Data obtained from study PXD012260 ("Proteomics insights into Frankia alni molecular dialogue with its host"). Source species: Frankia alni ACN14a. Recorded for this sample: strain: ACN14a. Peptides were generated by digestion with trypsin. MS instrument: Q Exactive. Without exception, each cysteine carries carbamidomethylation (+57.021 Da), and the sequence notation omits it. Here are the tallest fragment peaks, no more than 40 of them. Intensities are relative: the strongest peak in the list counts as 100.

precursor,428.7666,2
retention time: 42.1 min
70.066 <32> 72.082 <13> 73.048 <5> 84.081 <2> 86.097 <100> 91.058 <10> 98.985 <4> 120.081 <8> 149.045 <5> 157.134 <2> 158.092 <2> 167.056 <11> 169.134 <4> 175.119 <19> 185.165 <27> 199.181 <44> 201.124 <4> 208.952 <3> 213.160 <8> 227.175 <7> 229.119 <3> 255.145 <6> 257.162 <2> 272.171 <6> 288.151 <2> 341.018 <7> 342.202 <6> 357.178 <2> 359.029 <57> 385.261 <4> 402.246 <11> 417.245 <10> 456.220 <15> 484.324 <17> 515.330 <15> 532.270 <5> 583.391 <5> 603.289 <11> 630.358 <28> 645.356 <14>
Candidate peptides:
* LIDLGAVR 99%
PTMs: none | Calculated monoisotopic mass: 855.5178 Da | Precursor mass error: +1.0 ppm | Intensity explained: 48% | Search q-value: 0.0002 | Source protein: non-specific serine/threonine protein kinase (FRAAL3895, Q0RIX7)
Assignments:
  72.082 immonium V
  86.097 immonium L/I
  158.092 y1-17
  175.119 y1
  199.181 a2
  201.124 int ID-28
  227.175 b2
  229.119 int ID
  257.162 y2-17
  342.202 b3
  357.178 int DLGA
  402.246 y4
  515.330 y5
  630.358 y6